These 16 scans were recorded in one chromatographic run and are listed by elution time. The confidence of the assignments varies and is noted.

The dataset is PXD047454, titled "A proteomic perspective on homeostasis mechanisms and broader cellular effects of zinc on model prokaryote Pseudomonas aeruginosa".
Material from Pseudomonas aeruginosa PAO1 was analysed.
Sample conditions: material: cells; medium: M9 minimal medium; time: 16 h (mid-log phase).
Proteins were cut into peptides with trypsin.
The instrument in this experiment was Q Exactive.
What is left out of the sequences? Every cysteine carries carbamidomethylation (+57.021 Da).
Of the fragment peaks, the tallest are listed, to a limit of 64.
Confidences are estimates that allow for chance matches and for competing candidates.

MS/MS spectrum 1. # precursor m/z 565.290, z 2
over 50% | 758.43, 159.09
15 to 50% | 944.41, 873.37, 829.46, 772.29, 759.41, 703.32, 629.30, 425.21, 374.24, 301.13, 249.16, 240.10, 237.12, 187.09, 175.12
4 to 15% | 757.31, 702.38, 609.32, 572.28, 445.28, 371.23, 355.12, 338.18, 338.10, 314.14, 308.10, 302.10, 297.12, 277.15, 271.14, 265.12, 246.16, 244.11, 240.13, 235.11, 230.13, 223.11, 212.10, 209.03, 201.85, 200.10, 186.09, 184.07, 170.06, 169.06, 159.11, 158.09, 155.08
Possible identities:
* GGWAGQQANLK, probability 90%
Theoretical neutral mass: 1128.5676 Da | Share of listed intensity explained: 35% | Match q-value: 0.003 | Organism: Pseudomonas aeruginosa
Peak annotations: 159.09 is W immonium; 758.43 is y7; 829.46 is y8; 301.13 is b3; 374.24 is y3; 445.28 is y4; 314.14 is internal-GQQ

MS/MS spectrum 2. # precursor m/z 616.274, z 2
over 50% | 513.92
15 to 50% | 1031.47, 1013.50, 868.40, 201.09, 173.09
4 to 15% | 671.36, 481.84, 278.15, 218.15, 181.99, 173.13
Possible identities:
* AEYGNANAYMK, probability 90%
Theoretical neutral mass: 1230.5339 Da | Share of listed intensity explained: 44% | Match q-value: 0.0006 | Organism: Pseudomonas aeruginosa
Peak annotations: 868.40 is y8; 201.09 is b2; 173.09 is a2; 1031.47 is y9; 278.15 is y2

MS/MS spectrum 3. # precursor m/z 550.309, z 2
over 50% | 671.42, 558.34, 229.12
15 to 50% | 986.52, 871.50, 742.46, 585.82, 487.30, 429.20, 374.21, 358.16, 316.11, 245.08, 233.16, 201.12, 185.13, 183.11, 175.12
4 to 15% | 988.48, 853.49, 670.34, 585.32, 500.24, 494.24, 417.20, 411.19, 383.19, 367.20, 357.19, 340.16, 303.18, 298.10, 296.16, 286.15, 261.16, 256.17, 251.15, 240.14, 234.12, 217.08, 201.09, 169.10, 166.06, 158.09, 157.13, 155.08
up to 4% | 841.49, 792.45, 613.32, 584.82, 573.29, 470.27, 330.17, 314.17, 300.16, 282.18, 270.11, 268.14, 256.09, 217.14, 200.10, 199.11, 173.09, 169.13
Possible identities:
* LDEALALAQR, probability 99%
Theoretical neutral mass: 1098.6033 Da | Share of listed intensity explained: 79% | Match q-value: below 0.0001 | Organism: Pseudomonas aeruginosa
Peak annotations: 558.34 is y5; 671.42 is y6; 229.12 is b2; 487.30 is y4; 742.46 is y7; 871.50 is y8; 374.21 is y3; 316.11 is internal-DEA; 175.12 is y1; 986.52 is y9; 201.12 is a2; 245.08 is internal-DE; 358.16 is b3; 429.20 is b4; 185.13 is internal-AL; 157.13 is internal-AL-CO; 201.09 is internal-EA; 286.15 is y2-NH3; 303.18 is y2; 217.08 is internal-DE-CO; 411.19 is b4-H2O; 296.16 is internal-EAL-H2O; 853.49 is y8-H2O; 256.17 is internal-ALA; 158.09 is y1-NH3; 357.19 is y3-NH3; 298.10 is internal-DEA-H2O; 330.17 is a3; 200.10 is internal-AQ; 173.09 is internal-EA-CO; 470.27 is y4-NH3; 613.32 is b6; 314.17 is internal-EAL

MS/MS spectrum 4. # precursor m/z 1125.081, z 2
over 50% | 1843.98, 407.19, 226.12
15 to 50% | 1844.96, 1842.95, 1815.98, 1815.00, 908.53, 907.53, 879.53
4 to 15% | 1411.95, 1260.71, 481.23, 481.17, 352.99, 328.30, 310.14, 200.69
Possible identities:
* VEVNLRPVPGAQGPAQTQPQY, probability 60%
Peak annotations: 407.19 is y3; 1842.95 is b18; 879.53 is a8; 908.53 is b8 isotope; 907.53 is b8; 1260.71 is b12; 310.14 is y2

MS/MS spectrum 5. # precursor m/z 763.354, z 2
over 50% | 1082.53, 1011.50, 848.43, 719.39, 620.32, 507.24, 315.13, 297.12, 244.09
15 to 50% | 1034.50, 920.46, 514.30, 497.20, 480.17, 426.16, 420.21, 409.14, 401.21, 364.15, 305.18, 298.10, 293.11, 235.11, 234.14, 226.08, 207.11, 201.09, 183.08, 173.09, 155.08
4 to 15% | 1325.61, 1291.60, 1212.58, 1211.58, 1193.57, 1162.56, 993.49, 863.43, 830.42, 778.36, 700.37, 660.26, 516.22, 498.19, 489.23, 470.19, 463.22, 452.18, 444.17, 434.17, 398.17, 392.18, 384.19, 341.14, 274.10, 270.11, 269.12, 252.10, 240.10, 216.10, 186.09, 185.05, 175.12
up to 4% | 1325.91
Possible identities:
* EANEAYEVLSDASK, probability 99%
Theoretical neutral mass: 1524.6944 Da | Share of listed intensity explained: 74% | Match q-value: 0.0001 | Organism: Pseudomonas aeruginosa
Peak annotations: 1011.50 is y9; 297.12 is b3-H2O; 848.43 is y8; 620.32 is y6; 1082.53 is y10; 315.13 is b3; 244.09 is internal-NE; 507.24 is y5; 719.39 is y7; 426.16 is b4-H2O; 305.18 is y3; 173.09 is a2; 201.09 is b2; 183.08 is b2-H2O; 497.20 is b5-H2O; 420.21 is y4; 226.08 is internal-NE-H2O; 293.11 is internal-YE; 234.14 is y2; 298.10 is b3-NH3; 1212.58 is y11 isotope; 1211.58 is y11; 1325.61 is y12; 216.10 is internal-NE-CO; 444.17 is b4; 830.42 is y8-H2O; 392.18 is internal-YEV; 660.26 is b6-H2O; 186.09 is internal-AN; 274.10 is internal-SDA; 1193.57 is y11-H2O; 993.49 is y9-H2O; 489.23 is y5-H2O; 463.22 is internal-AYEV
Further peaks fit a co-eluting peptide: YAEQNGYWLPER/2 at m/z 763.35, with 175.12 is y1; 235.11 is b2; 364.15 is b3; 401.21 is y3; 514.30 is y4; 700.37 is y5; 920.46 is y7; 1034.50 is y8; 1162.56 is y9; 1291.60 is y10

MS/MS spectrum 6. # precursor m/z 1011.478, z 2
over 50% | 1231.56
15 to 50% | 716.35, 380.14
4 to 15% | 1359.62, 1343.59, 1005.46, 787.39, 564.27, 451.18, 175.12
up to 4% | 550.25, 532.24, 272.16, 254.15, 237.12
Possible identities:
* VATYDLQPEMSAPEVTDR, probability 90%
Theoretical neutral mass: 2020.9412 Da | Share of listed intensity explained: 94% | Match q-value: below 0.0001 | Organism: Pseudomonas aeruginosa
Peak annotations: 1231.56 is y11; 716.35 is y6; 380.14 is internal-TYD; 1359.62 is y12; 175.12 is y1; 1005.46 is y9; 451.18 is internal-ATYD; 787.39 is y7; 532.24 is b5-H2O; 550.25 is b5; 254.15 is b3-H2O; 272.16 is b3

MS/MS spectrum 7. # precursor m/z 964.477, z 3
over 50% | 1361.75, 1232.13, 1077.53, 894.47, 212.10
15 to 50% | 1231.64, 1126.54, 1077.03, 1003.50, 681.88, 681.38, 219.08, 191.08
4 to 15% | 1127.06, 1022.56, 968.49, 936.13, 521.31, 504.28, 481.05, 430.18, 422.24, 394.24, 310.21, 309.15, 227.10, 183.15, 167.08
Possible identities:
* M[+15.9949]APNPIVFACSNPDPEIKPELAHATR, probability 90%
Theoretical neutral mass: 2890.4106 Da | Share of listed intensity explained: 84% | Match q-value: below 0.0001 | Organism: Pseudomonas aeruginosa
Peak annotations: 1361.75 is y12; 894.47 is y8; 1232.13 is y22++ isotope; 212.10 is internal-PN; 1077.53 is y19++ isotope; 191.08 is a2; 1126.54 is y20++; 1077.03 is y19++; 219.08 is b2; 1231.64 is y22++; 1003.50 is y18++; 681.38 is y12++; 422.24 is internal-PNPI; 1022.56 is y9; 521.31 is internal-PNPIV; 430.18 is b4; 227.10 is internal-PE; 309.15 is internal-PNP; 310.21 is internal-PIV

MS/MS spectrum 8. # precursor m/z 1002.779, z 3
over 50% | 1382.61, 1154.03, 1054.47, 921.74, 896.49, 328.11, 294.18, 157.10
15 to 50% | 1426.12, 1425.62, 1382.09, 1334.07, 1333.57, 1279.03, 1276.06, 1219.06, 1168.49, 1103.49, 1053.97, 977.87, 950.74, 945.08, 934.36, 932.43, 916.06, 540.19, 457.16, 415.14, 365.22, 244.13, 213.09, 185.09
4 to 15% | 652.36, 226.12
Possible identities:
* GVSPDDETVEDERHADDNEPFSSLAFK, probability 90%
Theoretical neutral mass: 3005.3163 Da | Share of listed intensity explained: 74% | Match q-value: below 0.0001 | Organism: Pseudomonas aeruginosa
Peak annotations: 157.10 is b2; 896.49 is y8; 921.74 is y24+++; 1054.47 is y18++ isotope; 294.18 is y2; 1154.03 is y20++; 328.11 is internal-PDD; 1276.06 is y22++; 950.74 is y25+++; 1334.07 is y23++ isotope; 1382.09 is y24++; 1426.12 is y25++ isotope; 1053.97 is y18++; 244.13 is b3; 1333.57 is y23++; 365.22 is y3; 185.09 is internal-SP; 213.09 is internal-PD; 415.14 is internal-SPDD; 1425.62 is y25++; 1103.49 is y19++; 652.36 is y6; 226.12 is b3-H2O

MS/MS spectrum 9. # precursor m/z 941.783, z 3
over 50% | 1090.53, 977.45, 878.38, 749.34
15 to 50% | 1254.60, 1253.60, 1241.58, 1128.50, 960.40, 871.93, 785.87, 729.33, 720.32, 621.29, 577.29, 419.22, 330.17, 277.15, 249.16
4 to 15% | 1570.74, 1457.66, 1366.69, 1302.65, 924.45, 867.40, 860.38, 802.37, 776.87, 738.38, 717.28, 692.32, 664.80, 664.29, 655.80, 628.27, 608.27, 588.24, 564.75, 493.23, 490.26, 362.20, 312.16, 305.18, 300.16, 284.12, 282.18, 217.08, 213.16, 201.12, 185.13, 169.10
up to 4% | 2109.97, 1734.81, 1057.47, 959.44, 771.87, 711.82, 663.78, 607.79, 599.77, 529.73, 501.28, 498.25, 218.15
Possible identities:
* LADCQEKDPALSELYIVEGDSAGGSAK, probability 99%
Theoretical neutral mass: 2822.3280 Da | Share of listed intensity explained: 90% | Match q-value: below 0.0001 | Organism: Pseudomonas aeruginosa
Peak annotations: 749.34 is y9; 878.38 is y10; 977.45 is y11; 1090.53 is y12; 577.29 is y7; 729.33 is b13++; 419.22 is y5; 1128.50 is b10; 720.32 is b13-H2O++; 1254.60 is y13 isotope; 1253.60 is y13; 785.87 is b14++; 330.17 is internal-LSE; 960.40 is b8; 1241.58 is b11; 277.15 is internal-LY; 249.16 is internal-LY-CO; 621.29 is b11++; 860.38 is y10-H2O; 564.75 is b10++; 217.08 is internal-SE; 692.32 is y8; 1457.66 is b13; 490.26 is y6; 362.20 is y4; 305.18 is y3; 664.80 is b12++; 169.10 is internal-PA; 1570.74 is b14; 867.40 is b15++; 776.87 is b14-H2O++; 717.28 is b6; 655.80 is b12-H2O++; 1366.69 is y14; 282.18 is internal-PAL; 312.16 is internal-LSE-H2O; 213.16 is internal-IV; 588.24 is b5; 284.12 is internal-DPA; 185.13 is b2; 201.12 is y2-NH3; 300.16 is b3; 493.23 is internal-SELY; 1057.47 is b9; 959.44 is y11-H2O; 218.15 is y2; 498.25 is internal-PALSE

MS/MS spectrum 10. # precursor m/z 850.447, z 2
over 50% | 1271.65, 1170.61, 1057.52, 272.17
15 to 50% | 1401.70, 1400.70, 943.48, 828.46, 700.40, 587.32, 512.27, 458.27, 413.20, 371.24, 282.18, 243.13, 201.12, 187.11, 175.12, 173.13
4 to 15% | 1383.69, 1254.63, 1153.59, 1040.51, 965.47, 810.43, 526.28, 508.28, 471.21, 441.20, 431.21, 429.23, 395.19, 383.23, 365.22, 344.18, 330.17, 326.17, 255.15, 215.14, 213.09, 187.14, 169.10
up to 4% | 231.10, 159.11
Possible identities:
* VSLETLNDQLESVPR, probability 99%
Theoretical neutral mass: 1698.8788 Da | Share of listed intensity explained: 95% | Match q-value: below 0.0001 | Organism: Pseudomonas aeruginosa
Peak annotations: 1057.52 is y9; 272.17 is y2; 1271.65 is y11; 1170.61 is y10; 828.46 is y7; 943.48 is y8; 458.27 is y4; 282.18 is b3-H2O; 587.32 is y5; 1401.70 is y12 isotope; 700.40 is y6; 1400.70 is y12; 173.13 is internal-SL-CO; 201.12 is internal-SL; 512.27 is b5-H2O; 371.24 is y3; 243.13 is internal-LE; 413.20 is internal-ESVP; 175.12 is y1; 187.11 is b2; 326.17 is internal-LET-H2O; 255.15 is y2-NH3; 215.14 is internal-TL; 213.09 is internal-ET-H2O; 330.17 is internal-SLE; 1040.51 is y9-NH3; 1254.63 is y11-NH3; 1153.59 is y10-NH3; 187.14 is internal-TL-CO; 1383.69 is y12-NH3; 431.21 is internal-SLET; 169.10 is b2-H2O; 429.23 is b4; 344.18 is internal-LET; 231.10 is internal-ET; 159.11 is a2

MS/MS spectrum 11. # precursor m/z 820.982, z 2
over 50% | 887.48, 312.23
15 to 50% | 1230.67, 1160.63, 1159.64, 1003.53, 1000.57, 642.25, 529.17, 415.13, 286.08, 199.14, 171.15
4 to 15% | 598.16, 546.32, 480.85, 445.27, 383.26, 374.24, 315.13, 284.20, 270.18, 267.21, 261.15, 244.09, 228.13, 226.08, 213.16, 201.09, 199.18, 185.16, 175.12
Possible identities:
* VVLVAGVTQDLTGQLK, probability 90%
Theoretical neutral mass: 1639.9509 Da | Share of listed intensity explained: 43% | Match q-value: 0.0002 | Organism: Pseudomonas aeruginosa
Peak annotations: 312.23 is b3; 199.14 is b2; 1230.67 is y12; 1159.64 is y11; 1003.53 is y9; 171.15 is a2; 228.13 is internal-VAG; 546.32 is y5; 383.26 is internal-VLVA; 445.27 is y4; 284.20 is internal-LVA

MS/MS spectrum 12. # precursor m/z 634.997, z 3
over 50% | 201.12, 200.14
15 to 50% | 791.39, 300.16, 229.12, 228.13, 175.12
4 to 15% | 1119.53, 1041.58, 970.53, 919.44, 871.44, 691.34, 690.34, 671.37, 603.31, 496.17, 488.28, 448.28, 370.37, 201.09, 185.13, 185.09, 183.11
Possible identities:
* NISTIAALAEQTSDEALR, probability 99%
Theoretical neutral mass: 1901.9694 Da | Share of listed intensity explained: 71% | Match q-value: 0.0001 | Organism: Pseudomonas aeruginosa
Peak annotations: 201.12 is internal-IS; 200.14 is a2; 228.13 is b2; 791.39 is y7; 175.12 is y1; 919.44 is y8; 488.28 is y4; 671.37 is b7; 1119.53 is y10; 690.34 is y6; 603.31 is y5; 183.11 is internal-IS-H2O; 201.09 is internal-AE; 185.13 is internal-IA

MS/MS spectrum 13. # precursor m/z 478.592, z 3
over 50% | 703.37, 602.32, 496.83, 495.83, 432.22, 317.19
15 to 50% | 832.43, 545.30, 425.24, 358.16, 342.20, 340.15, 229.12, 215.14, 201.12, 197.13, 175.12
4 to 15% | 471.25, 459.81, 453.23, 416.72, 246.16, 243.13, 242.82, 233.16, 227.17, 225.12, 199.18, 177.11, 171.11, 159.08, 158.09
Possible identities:
* ELDLLFTGLDAAR, probability 99%
Theoretical neutral mass: 1432.7562 Da | Share of listed intensity explained: 75% | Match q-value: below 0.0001 | Organism: Pseudomonas aeruginosa
Peak annotations: 432.22 is y4; 602.32 is y6; 317.19 is y3; 703.37 is y7; 175.12 is y1; 201.12 is internal-LD-CO; 229.12 is internal-LD; 342.20 is internal-LDL; 358.16 is b3; 340.15 is b3-H2O; 832.43 is y8-H2O; 545.30 is y5; 215.14 is a2; 225.12 is b2-H2O; 453.23 is b4-H2O; 416.72 is y8-H2O++; 158.09 is y1-NH3; 246.16 is y2; 159.08 is internal-TG; 243.13 is b2; 471.25 is b4; 227.17 is internal-LL; 171.11 is internal-GL; 199.18 is internal-LL-CO

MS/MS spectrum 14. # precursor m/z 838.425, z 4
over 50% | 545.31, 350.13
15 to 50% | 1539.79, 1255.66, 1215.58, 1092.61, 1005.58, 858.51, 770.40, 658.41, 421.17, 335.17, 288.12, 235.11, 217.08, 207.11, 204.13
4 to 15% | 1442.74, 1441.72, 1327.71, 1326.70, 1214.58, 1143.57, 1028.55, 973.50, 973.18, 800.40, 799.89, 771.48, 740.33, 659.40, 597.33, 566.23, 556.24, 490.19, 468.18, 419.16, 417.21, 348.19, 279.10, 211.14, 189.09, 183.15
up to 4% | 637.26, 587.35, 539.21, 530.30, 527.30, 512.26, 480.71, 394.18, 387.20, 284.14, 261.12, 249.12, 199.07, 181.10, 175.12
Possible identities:
* SEAFPTEHFGAPLGGSLIPWIDKELPNGQSR, probability 60%
Peak annotations: 217.08 is b2; 1539.79 is y13; 288.12 is b3; 770.40 is y13++; 1442.74 is y12; 1028.55 is y9; 189.09 is a2; 1143.57 is y10; 175.12 is y1; 199.07 is b2-H2O

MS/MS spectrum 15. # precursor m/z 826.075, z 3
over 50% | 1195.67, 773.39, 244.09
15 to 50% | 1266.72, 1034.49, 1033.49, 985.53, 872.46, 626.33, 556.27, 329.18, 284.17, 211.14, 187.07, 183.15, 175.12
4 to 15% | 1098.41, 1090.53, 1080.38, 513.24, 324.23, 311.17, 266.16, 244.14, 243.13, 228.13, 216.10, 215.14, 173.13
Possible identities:
* ADGLYNTDCSLAPLLVFLNDHK, probability 90%
Theoretical neutral mass: 2475.2104 Da | Share of listed intensity explained: 69% | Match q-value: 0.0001 | Organism: Pseudomonas aeruginosa
Peak annotations: 1195.67 is y10; 244.09 is b3; 773.39 is y6; 211.14 is internal-PL; 1266.72 is y11; 183.15 is internal-PL-CO; 872.46 is y7; 187.07 is b2; 284.17 is y2; 626.33 is y5; 228.13 is internal-LN; 324.23 is internal-PLL; 1080.38 is b10-NH3; 513.24 is y4; 266.16 is y2-H2O; 216.10 is a3

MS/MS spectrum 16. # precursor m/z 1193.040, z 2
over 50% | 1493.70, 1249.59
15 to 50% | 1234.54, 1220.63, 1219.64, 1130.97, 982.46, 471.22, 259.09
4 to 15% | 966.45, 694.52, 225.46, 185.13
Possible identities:
* EEYPGTTNPFPWMSEIMDLK, probability 90%
Theoretical neutral mass: 2384.0705 Da | Share of listed intensity explained: 60% | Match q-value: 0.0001 | Organism: Pseudomonas aeruginosa
Peak annotations: 1249.59 is y10; 1493.70 is y12; 259.09 is b2; 982.46 is y17++; 966.45 is y8